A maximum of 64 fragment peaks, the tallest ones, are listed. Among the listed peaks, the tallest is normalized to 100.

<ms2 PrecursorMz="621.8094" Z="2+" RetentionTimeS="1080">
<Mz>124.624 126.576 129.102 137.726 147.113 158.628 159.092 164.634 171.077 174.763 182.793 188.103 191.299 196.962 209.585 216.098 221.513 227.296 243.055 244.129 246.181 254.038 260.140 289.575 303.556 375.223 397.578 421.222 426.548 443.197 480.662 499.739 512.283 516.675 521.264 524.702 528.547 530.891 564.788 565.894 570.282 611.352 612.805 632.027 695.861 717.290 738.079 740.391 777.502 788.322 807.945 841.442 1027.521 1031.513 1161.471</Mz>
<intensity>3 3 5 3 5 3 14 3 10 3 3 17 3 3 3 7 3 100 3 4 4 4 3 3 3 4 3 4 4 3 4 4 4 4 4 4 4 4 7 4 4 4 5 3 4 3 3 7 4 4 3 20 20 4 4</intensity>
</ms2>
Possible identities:
* NTWTEVHEVK	0.99
Molecular formula: C55H83N15O18; Theoretical neutral mass: 1241.6041 Da; Precursor mass error: +0.2 ppm; Share of listed intensity explained: 34%; Backbone bonds with an ion: 9 of 9; Protein: L-amino-acid oxidase (IL4I1, Q96RQ9); Protein positions: 144-153; Observed mass: 1241.604 Da; Order not fixed by the main ion series: none
Fragment annotation: y7 841.442, y8 1027.521, a2 188.103, Imm-W 159.092, b2 216.098, y9++ 564.788, y6 740.391, precursor-H2O++ 612.805, y1 147.113, y1-H2O 129.102, y2 246.181, y4 512.283, y7++ 421.222, y5 611.352, y3 375.223

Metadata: The specimen is from Homo sapiens. Proteins were subjected to digestion with trypsin. Fragmentation: HCD; instrument: Orbitrap Exploris 480.